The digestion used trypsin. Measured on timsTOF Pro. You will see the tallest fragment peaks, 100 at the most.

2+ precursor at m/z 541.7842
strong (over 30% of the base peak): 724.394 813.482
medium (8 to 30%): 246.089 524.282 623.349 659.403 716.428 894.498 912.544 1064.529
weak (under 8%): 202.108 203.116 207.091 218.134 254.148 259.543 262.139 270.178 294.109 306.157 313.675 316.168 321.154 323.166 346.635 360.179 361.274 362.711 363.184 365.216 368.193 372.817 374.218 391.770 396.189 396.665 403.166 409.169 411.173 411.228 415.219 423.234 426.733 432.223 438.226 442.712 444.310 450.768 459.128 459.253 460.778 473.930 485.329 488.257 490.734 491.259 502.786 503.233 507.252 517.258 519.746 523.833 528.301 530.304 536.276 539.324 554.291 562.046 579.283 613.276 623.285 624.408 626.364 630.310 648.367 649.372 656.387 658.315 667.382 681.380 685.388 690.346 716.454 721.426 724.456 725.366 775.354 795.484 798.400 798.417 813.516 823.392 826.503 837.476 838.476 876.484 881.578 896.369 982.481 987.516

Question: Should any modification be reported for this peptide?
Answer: No, none to report.

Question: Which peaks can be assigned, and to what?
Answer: b3+ = 246.089, y3+ = 423.234, y4-NH3+ = 507.252, y4+ = 524.282, y5+ = 623.349, y6+ = 724.394, y7+ = 837.476, y8-H2O+ = 876.484, y8+ = 894.498

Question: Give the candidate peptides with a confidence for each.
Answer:
- GMGLTVTTFR - secure, 99%